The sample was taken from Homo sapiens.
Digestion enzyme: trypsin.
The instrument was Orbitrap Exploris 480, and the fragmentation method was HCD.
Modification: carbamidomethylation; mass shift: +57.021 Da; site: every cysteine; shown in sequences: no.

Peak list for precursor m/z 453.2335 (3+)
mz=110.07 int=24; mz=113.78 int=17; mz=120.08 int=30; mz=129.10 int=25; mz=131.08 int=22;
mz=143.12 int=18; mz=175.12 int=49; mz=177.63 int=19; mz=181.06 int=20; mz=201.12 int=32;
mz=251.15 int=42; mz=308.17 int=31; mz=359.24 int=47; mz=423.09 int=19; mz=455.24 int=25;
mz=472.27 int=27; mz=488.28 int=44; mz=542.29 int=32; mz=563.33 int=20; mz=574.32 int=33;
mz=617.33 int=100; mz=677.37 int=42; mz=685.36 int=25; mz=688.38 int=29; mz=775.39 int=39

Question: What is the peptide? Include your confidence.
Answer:
- HLGFQSAEEALR (confidence 0.99)

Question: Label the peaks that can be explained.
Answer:
617.33	y5
175.12	y1
359.24	y3
488.28	y4
251.15	b2
775.39	y7
308.17	b3
120.08	Imm-F
688.38	y6
455.24	b4
110.07	Imm-H

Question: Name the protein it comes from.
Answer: Ketohexokinase (KHK, P50053), residues 198 to 209.

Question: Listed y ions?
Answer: y1, y3, y4, y5, y6 and y7.